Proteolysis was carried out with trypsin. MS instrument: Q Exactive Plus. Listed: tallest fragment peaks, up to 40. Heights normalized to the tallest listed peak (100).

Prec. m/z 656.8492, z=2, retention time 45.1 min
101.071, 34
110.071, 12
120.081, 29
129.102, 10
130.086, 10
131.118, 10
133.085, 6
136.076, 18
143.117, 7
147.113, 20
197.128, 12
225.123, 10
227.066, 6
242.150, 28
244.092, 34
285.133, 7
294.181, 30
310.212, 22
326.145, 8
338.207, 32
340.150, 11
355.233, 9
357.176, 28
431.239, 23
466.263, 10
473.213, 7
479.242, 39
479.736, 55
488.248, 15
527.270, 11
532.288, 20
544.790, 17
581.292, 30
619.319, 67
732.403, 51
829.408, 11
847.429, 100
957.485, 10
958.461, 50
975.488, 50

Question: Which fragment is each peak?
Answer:
147.11 y1
294.18 y2
431.24 y3
532.29 y4
619.32 y5
732.40 y6
847.43 y7
975.49 y8
488.25 y8 2+
544.79 y9 2+
225.12 b2
338.21 b3
466.26 b4
581.29 b5
129.10 y1-H2O
130.09 y1-NH3
957.49 y8-H2O
958.46 y8-NH3
479.24 y8-H2O 2+
479.74 y8-NH3 2+
197.13 a2
310.21 a3
242.15 internal IQ
244.09 internal QD
285.13 internal HF
326.15 internal STH
355.23 internal LIQ
357.18 internal IQD
473.21 internal STHF
101.07 immonium Q
110.07 immonium H
120.08 immonium F

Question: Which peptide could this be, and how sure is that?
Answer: (-17.03)-QLIQDLSTHFK, 99%

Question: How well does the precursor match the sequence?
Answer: We calculate m/z 656.8484, so the error is +1.2 ppm.

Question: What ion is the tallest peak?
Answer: The signal at m/z 847.429 corresponds to y7, namely the last 7 residues (DLSTHFK), charge 1+.

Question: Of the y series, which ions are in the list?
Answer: y1, y2, y3, y4, y5, y6, y7, y8 and y9.